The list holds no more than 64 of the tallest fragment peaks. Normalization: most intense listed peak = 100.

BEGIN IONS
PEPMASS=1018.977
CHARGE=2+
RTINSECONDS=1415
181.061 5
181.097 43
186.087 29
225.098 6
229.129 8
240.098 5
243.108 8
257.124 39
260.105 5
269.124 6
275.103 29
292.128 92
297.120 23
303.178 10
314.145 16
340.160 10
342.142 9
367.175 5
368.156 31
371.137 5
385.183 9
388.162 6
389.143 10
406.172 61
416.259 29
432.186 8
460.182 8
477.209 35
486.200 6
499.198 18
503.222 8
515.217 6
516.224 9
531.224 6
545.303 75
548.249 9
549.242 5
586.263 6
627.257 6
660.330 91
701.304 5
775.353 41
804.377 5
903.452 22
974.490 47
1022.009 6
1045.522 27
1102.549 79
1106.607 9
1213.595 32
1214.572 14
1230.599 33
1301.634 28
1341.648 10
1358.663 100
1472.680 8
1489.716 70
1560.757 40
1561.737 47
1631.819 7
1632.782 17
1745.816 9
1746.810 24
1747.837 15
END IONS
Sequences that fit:
  YQNAAMGAQGAAKDDEIQR, probability 99%
Modified residues: none | Backbone bonds with an ion: 16 of 18 | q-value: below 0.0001 | Protein match: C2 domain-containing protein (LMXM_33_2540, E9B545) | Location: 528-546 | Species: Leishmania mexicana | Observed mass: 2035.939 Da | Stretches of unproven order: Y1-Q2, Q18-R19
Assignments:
186.087	int(NA)
243.108	int(QN)
257.124	int(NAA)
260.105	int(AMG)
275.103	b2-NH3
292.128	b2
303.178	y2
314.145	int(QNA)
385.183	int(QNAA)
388.162	b3-H2O
389.143	b3-NH3
406.172	b3
416.259	y3
460.182	b4-NH3
477.209	b4
531.224	b5-NH3
545.303	y4
548.249	b5
660.330	y5
775.353	y6
903.452	y7
974.490	y8
1045.522	y9
1102.549	y10
1213.595	y11-NH3
1230.599	y11
1301.634	y12
1341.648	y13-NH3
1358.663	y13
1472.680	y14-NH3
1489.716	y14
1560.757	y15
1745.816	y17

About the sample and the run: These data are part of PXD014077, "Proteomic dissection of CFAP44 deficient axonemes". The sample is from Leishmania mexicana MHOM/GT/2001/U1103. Conditions of this sample: strain: MHOM/GT/2001/U1103 Cas9 T7; material: flagellar skeletons (axonemes) of promastigotes; genotype: parental (Cas9 T7); extract: detergent- and salt-insoluble flagellar skeleton fraction. Digested with trypsin. Spectra from Q Exactive, fragmentation method HCD.